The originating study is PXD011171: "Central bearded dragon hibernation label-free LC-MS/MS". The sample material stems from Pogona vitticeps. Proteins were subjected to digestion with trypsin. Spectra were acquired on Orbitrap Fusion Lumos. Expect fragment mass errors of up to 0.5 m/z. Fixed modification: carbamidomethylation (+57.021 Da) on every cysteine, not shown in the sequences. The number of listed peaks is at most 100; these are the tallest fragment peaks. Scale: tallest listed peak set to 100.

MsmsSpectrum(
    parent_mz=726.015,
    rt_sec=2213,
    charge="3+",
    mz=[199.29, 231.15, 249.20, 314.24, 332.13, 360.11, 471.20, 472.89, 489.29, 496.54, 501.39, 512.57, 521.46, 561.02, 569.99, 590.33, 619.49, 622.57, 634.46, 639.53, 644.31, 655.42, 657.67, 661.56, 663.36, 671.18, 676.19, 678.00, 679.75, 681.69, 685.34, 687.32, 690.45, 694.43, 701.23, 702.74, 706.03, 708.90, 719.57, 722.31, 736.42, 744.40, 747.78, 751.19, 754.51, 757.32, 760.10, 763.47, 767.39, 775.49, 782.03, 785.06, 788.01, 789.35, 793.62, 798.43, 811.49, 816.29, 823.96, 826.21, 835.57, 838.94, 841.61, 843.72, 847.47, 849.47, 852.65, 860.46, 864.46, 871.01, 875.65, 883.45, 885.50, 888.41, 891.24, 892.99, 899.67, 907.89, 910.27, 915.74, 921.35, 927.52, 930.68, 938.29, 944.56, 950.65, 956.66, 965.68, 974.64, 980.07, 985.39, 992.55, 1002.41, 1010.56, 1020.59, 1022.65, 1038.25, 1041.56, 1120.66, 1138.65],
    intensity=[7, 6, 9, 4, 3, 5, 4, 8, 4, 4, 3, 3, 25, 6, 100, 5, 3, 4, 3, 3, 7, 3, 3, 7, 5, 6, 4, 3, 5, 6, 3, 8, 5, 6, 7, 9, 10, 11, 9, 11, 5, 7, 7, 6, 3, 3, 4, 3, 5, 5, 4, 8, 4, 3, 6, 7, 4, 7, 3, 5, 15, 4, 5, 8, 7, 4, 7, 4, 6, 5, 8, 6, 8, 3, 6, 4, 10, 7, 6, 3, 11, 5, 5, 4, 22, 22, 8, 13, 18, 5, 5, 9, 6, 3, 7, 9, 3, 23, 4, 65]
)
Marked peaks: 661.56 [y5], 847.47 [y7 +GE], 944.56 [y8 +P], 472.89 [y8²⁺], 1041.56 [y9 +P], 521.46 [y9²⁺], 1138.65 [y10 +P], 569.99 [y10²⁺], 835.57 [y15²⁺], 950.65 [y17²⁺ +TE], 921.35 [b8-H2O], 249.20 [a2]
Matches:
- EFTETDESVPPPGEEEKKK [confident]
Matched intensity: 39%
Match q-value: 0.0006
From protein: Small muscular protein (SMPX, A0A6J0TBH1)
Taxon: Pogona vitticeps
Neutral mass: 2175.023 Da